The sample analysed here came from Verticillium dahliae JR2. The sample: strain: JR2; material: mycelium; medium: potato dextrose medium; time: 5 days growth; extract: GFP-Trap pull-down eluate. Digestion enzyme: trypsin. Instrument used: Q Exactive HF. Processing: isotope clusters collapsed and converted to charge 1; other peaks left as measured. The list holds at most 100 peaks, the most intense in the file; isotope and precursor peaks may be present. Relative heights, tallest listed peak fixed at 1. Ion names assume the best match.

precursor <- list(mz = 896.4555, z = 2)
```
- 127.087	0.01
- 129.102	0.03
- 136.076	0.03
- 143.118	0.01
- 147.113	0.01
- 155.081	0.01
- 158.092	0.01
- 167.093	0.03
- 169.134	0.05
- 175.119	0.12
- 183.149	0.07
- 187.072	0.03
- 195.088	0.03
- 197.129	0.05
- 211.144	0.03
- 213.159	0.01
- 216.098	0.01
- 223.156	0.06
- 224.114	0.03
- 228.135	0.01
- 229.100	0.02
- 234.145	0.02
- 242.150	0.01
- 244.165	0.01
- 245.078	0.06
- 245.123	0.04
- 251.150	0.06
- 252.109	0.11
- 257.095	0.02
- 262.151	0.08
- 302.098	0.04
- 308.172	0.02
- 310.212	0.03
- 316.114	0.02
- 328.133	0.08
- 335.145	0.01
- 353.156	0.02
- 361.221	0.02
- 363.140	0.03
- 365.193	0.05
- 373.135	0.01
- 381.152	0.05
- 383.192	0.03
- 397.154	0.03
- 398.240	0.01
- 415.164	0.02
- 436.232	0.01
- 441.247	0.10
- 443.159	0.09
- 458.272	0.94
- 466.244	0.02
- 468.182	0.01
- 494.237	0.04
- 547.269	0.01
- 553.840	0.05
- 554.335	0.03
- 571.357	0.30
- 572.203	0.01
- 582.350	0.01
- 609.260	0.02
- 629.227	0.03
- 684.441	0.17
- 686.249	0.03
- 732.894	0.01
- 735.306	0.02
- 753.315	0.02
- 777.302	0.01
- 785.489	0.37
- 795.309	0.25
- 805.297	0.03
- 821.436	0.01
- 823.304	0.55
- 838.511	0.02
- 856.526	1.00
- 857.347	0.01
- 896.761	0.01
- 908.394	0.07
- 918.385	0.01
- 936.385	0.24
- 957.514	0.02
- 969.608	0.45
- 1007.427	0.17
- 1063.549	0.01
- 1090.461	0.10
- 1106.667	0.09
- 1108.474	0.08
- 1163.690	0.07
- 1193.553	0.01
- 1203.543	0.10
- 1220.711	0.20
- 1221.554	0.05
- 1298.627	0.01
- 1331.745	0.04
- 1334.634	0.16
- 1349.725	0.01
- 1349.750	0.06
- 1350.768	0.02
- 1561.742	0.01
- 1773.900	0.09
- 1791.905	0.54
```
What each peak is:
y1-NH3+	158.092
GH-CO internal	167.093
PV-CO internal	169.134
y1+	175.119
LP-CO internal	183.149
AD internal	187.072
GH internal	195.088
PV internal	197.129
LP internal	211.144
HI-CO internal	223.156
a2+	229.100
DE internal	245.078
y2-NH3+	245.123
HI internal	251.150
GGH internal	252.109
b2+	257.095
y2+	262.151
DEG internal	302.098
GHI internal	308.172
LPV internal	310.212
ADE internal	316.114
b3+	328.133
y3+	361.221
GGHI internal	365.193
ADEG internal	373.135
EGGH internal	381.152
a4+	415.164
y4-NH3+	441.247
b4+	443.159
y4+	458.272
y10++	553.840
y5+	571.357
b5+	572.203
y11++	582.350
b6+	629.227
y6+	684.441
b7+	686.249
y14++	732.894
y7+	785.489
a8+	795.309
b8-H2O+	805.297
b8+	823.304
y8-H2O+	838.511
y8+	856.526
a9+	908.394
b9-H2O+	918.385
b9+	936.385
y9+	969.608
b10+	1007.427
b11-H2O+	1090.461
y10+	1106.667
b11+	1108.474
y11+	1163.690
b12-H2O+	1203.543
y12+	1220.711
b12+	1221.554
y13-H2O+	1331.745
b13+	1334.634
y13+	1349.750
parent+	1791.905
Best match: C[Pyro-carbamidomethyl]LADEGGHIATLLPVSR - favoured
Neutral mass: 1790.896 Da